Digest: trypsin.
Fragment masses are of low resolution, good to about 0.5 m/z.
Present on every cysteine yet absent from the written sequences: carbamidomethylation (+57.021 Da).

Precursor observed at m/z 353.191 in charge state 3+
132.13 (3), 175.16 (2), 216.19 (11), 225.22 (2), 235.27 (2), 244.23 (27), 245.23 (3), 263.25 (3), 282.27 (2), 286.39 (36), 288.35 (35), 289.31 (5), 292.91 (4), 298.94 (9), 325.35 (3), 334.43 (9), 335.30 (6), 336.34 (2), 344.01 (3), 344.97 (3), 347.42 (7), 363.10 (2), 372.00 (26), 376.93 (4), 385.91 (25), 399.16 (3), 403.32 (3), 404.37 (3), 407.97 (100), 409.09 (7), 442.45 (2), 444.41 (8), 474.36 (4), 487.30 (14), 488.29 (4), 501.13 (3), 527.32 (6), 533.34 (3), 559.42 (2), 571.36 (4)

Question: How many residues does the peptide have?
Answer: The peptide has 8 residues.

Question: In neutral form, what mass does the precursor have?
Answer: From (m/z − 1.00728) × 3 we get 1056.551 Da.

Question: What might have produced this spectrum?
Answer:
- GWKDPWIR (99%)

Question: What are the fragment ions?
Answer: 175.16 -> y1; 288.35 -> y2; 474.36 -> y3; 571.36 -> y4; 286.39 -> y4++; 407.97 -> y6++; 334.43 -> y7+++; 487.30 -> b4; 385.91 -> b6++; 216.19 -> a2; 244.23 -> b2 or b4++; 488.29 -> b4 isotope

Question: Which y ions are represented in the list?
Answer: y1, y2, y3, y4, y6 and y7.